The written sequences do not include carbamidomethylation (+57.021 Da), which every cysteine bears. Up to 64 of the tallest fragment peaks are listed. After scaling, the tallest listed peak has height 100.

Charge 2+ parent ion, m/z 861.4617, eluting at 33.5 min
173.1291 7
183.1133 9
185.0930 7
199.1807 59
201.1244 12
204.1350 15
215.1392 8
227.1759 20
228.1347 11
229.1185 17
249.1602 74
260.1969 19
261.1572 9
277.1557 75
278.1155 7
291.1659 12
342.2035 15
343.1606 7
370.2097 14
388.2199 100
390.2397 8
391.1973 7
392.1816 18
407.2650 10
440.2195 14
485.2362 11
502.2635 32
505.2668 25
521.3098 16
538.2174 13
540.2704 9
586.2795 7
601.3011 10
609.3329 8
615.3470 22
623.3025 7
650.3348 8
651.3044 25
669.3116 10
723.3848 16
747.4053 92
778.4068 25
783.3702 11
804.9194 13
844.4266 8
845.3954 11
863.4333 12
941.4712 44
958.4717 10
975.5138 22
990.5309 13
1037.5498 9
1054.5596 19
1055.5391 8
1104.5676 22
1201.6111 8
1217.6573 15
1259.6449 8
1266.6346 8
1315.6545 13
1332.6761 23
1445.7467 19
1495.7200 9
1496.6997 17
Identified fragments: y2 (260.1969) | y3 (407.2650) | y4 (521.3098) | y6 (747.4053) | y8 (990.5309) | y9 (1104.5676) | y10 (1217.6573) | y10++ (609.3329) | y11 (1332.6761) | y12 (1445.7467) | y12++ (723.3848) | y13++ (804.9194) | b2 (277.1557) | b3 (390.2397) | b4 (505.2668) | b8 (975.5138) | b10 (1201.6111) | b10++ (601.3011) | b11 (1315.6545) | y7-H2O (844.4266) | y7-NH3 (845.3954) | b9-H2O (1054.5596) | b9-NH3 (1055.5391) | a2 (249.1602) | int. ID-CO (201.1244) | int. LN (228.1347) | int. ID (229.1185) | int. IDL (342.2035) | int. DLN (343.1606) | int. YID (392.1816)
Suggested sequence: IYIDLNKDPENFLK (0.99)
Mods: none; Elemental formula: C80H124N18O24; Explained intensity: 52%; Neutral mass: 1720.909 Da

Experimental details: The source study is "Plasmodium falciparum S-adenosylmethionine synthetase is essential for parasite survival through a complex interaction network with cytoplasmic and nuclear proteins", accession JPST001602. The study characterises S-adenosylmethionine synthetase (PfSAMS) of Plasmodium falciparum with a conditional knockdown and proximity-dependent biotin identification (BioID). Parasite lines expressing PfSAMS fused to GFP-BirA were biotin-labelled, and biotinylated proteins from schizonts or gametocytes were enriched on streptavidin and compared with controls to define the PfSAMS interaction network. The proteins had been digested by trypsin. Ion dissociation was performed by HCD.